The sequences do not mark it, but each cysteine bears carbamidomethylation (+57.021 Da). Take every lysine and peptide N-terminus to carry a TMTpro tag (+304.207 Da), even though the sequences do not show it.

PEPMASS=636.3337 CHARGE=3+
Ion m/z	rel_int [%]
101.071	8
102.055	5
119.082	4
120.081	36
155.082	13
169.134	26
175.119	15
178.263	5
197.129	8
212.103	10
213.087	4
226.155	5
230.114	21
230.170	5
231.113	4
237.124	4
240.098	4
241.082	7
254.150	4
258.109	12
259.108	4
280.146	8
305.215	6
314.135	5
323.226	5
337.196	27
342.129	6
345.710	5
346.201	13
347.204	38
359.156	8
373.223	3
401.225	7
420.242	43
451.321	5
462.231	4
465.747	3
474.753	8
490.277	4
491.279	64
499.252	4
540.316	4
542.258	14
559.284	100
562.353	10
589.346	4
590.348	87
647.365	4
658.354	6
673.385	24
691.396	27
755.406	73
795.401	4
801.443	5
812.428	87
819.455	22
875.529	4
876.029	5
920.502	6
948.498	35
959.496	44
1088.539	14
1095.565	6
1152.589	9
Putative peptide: N(+0.98)AVTQEFGPVPDTAR
Certainty: very strong
Calculated mass: 1905.9757 Da
Explained intensity: 86%
Backbone bonds with an ion: 13 of 14
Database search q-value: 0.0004
Protein: Aconitate hydratase, mitochondrial (Aco2, Q99KI0)
Residues: 634-648
Observed mass: 1905.979 Da
Order not shown by the fragments: T13-A14
Fragment annotation:
| m/z | ion |
|---|---|
| 559.28 | y5 |
| 590.35 | b3 |
| 812.43 | y8 |
| 755.41 | y7 |
| 491.28 | b2 |
| 959.50 | y9 |
| 420.24 | b1 |
| 347.20 | y3 |
| 120.08 | imm F |
| 948.50 | b6 |
| 691.40 | b4 |
| 169.13 | PV-CO internal |
| 673.39 | b4-H2O |
| 819.46 | b5 |
| 230.11 | TQ internal |
| 175.12 | y1 |
| 1088.54 | y10 |
| 542.26 | y5-NH3 |
| 155.08 | GP internal |
| 258.11 | QE internal |
| 562.35 | a3 |
| 212.10 | TQ-H2O internal |
| 1152.59 | b8 |
| 280.15 | y5^2+ |
| 359.16 | TQE internal |
| 101.07 | imm Q |
| 197.13 | PV internal |
| 658.35 | y6 |
| 305.22 | intact tag |
| 920.50 | a6 |
| 1095.57 | b7 |
| 102.06 | imm E |
| 801.44 | b5-H2O |
| 314.14 | PDT internal |
| 795.40 | y8-NH3 |
| 240.10 | QE-H2O internal |
| 213.09 | PD internal |
| 254.15 | GPV internal |
| 462.23 | y4 |

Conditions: Organism of origin: Mus musculus. The sample: material: heart. For digestion, trypsin was used. The spectra come from Orbitrap Fusion Lumos, and fragmentation was by HCD.